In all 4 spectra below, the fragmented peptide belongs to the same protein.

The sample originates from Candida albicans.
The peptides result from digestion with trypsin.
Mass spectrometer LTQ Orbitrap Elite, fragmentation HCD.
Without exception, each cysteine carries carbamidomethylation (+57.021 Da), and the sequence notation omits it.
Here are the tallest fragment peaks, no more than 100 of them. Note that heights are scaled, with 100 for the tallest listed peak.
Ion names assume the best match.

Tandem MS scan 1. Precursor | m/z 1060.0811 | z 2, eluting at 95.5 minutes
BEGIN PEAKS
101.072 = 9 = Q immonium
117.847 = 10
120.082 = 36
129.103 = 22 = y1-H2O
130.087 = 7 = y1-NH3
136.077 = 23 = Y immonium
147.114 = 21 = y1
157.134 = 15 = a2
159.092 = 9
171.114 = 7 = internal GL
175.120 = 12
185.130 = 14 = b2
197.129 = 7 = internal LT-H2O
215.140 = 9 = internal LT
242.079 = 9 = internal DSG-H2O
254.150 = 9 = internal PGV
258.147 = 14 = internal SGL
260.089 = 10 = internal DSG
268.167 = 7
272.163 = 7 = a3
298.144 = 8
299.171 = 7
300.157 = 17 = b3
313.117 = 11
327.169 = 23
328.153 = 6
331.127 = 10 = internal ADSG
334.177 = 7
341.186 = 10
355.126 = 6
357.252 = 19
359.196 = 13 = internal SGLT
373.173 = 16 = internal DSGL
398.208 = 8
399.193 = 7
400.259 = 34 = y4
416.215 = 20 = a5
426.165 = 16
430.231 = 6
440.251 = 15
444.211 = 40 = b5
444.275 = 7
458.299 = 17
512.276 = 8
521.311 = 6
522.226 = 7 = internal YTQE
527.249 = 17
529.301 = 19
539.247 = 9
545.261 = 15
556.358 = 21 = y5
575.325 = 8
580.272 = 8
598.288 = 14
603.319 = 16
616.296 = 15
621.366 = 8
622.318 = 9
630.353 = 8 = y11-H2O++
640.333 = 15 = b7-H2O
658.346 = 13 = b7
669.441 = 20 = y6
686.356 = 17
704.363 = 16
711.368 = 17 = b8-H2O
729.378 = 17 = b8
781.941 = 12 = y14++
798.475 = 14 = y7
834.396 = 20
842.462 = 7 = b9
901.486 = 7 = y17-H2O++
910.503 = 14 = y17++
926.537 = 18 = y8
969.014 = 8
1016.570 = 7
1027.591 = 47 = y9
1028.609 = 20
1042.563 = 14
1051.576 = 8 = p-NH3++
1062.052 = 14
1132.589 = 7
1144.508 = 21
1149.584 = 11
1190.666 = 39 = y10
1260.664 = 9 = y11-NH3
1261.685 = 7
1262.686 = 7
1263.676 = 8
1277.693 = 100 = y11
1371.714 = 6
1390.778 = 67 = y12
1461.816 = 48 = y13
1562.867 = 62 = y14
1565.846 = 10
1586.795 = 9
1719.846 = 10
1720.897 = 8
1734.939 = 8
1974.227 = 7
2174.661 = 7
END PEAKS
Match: IADSGLTALSYTQELRPGVK
How sure: 0.99
Alternatives: none found

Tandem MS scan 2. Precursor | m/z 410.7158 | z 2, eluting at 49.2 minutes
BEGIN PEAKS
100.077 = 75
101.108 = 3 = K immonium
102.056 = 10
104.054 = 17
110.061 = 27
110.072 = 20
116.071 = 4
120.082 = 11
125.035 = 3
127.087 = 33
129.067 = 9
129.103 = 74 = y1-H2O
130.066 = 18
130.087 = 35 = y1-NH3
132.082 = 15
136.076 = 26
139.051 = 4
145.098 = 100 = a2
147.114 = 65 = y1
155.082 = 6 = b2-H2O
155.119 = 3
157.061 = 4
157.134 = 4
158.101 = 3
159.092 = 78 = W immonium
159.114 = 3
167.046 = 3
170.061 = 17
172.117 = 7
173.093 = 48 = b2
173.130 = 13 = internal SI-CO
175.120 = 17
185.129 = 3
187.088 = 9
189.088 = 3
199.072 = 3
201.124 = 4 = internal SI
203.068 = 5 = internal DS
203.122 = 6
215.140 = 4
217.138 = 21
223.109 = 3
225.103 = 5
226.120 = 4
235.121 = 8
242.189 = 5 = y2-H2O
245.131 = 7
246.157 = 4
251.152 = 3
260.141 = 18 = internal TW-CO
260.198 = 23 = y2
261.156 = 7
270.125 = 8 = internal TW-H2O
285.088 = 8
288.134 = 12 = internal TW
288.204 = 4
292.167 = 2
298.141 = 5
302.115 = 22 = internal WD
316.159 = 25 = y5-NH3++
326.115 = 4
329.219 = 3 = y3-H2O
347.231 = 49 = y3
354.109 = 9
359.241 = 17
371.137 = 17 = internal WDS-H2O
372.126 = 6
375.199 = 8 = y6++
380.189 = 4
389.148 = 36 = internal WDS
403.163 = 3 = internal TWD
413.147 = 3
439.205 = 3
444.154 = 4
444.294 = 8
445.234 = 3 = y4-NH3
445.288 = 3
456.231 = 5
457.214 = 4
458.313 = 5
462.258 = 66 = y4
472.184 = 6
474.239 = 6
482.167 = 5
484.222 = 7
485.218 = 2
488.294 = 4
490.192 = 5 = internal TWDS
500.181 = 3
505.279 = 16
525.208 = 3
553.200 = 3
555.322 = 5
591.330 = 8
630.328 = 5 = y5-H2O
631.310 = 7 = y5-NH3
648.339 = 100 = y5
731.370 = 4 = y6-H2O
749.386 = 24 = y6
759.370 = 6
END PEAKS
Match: ATWDSIK
How sure: 0.99
Alternatives: none found

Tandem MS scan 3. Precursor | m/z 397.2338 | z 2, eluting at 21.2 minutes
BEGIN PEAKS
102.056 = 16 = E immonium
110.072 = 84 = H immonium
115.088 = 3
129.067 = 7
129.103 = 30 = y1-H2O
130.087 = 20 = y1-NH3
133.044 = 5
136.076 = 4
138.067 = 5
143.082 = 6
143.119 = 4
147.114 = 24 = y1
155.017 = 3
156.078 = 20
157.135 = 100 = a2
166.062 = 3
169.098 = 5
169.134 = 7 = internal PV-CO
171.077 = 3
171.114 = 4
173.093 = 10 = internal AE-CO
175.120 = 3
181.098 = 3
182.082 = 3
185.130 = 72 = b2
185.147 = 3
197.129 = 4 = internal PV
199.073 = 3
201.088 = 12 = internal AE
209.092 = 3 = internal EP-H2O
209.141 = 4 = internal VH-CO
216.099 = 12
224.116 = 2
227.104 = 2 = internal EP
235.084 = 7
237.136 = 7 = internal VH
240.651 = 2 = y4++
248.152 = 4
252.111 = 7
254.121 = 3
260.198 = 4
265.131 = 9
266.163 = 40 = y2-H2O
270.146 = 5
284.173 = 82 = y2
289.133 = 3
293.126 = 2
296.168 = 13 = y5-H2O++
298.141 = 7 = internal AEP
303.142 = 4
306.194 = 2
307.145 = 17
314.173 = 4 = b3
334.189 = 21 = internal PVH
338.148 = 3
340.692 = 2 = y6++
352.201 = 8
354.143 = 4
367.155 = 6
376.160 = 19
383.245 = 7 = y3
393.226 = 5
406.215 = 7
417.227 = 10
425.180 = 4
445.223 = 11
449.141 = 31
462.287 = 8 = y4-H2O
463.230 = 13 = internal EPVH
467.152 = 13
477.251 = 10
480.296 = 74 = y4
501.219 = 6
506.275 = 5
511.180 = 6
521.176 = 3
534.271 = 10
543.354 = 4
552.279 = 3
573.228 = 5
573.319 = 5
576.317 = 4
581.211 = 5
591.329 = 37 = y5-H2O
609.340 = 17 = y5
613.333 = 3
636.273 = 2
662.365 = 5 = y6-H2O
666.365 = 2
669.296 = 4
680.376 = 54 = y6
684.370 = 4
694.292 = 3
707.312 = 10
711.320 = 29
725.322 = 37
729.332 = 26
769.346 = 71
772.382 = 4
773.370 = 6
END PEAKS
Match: LAEPVHK
How sure: 0.99
Alternatives: none found

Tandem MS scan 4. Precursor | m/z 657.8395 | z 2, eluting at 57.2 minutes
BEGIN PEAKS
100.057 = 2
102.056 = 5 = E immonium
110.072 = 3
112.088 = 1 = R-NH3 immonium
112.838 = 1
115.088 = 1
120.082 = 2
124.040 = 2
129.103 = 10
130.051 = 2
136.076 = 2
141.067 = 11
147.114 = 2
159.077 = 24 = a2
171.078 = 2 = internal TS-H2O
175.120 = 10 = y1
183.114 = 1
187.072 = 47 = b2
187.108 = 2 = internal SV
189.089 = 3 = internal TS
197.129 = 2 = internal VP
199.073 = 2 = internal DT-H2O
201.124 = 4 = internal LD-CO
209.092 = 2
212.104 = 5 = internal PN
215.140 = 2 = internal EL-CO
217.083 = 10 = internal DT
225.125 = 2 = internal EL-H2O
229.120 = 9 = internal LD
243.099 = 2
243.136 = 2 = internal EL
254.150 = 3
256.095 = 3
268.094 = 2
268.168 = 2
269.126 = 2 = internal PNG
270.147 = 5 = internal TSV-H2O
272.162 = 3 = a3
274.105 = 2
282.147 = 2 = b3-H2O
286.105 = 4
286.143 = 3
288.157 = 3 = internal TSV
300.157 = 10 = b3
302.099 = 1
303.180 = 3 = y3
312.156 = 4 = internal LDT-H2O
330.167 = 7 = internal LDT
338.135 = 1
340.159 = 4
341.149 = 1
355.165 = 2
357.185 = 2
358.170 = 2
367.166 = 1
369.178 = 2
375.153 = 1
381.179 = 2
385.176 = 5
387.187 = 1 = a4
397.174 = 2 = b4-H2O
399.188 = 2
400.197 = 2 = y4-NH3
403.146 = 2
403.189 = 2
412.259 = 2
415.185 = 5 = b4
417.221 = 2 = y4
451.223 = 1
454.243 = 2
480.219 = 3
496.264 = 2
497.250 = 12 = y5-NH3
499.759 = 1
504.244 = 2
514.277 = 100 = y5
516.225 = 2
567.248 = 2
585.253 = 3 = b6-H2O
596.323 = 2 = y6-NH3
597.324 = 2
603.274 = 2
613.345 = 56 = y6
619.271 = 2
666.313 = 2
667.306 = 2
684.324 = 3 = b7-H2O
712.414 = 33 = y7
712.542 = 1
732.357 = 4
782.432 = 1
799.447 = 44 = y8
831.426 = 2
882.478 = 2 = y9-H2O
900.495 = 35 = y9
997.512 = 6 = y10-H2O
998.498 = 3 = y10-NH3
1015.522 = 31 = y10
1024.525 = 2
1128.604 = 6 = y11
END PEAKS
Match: GELDTSVVPNGAR
How sure: 0.99
Alternatives: none found

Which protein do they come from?
Mitochondrial outer membrane protein porin (POR1, P83781).

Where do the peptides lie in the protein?
GELDTSVVPNGAR (96-108), ATWDSIK (206-212), IADSGLTALSYTQELRPGVK (236-255), LAEPVHK (267-273).

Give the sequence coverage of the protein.
Residue count: 47 covered of 282 total (17%).